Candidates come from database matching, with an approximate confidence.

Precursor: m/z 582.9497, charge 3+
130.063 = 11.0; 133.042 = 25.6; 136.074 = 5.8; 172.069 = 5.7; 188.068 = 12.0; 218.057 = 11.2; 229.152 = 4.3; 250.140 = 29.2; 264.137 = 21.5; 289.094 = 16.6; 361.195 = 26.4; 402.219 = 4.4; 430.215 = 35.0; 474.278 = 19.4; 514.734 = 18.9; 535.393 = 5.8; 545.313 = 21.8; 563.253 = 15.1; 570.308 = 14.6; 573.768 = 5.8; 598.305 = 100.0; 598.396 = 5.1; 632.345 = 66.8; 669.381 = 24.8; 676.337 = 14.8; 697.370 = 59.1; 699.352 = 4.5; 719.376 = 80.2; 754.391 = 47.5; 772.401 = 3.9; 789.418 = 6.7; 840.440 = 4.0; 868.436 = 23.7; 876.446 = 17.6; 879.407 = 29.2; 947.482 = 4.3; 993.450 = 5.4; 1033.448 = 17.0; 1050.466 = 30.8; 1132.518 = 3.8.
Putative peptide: RSWPAVGNC[Carbamidomethyl]SSALRW (99%)
PTMs: carbamidomethylation on C9 | Formula: C76H115N25O21S | Monoisotopic mass: 1745.8420 Da | Precursor error: -8.4 ppm | Matched intensity: 80% | Cleavage: one end was not made by the enzyme
Matched peaks:
133.042,immonium C(cam)
172.069,internal GN
264.137,b4 2+
361.195,y2
402.219,a3
430.215,b3
474.278,y3
514.734,b9 2+
545.313,y4
570.308,a5
598.305,b5
632.345,y5
669.381,a6
697.370,b6
719.376,y6
754.391,b7
840.440,a8
868.436,b8
879.407,y7
993.450,y8
1033.448,y9-NH3
1050.466,y9
1132.518,y10-NH3

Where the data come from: The digesting enzyme was chymotrypsin. The instrument was Q Exactive, and the fragmentation method was HCD.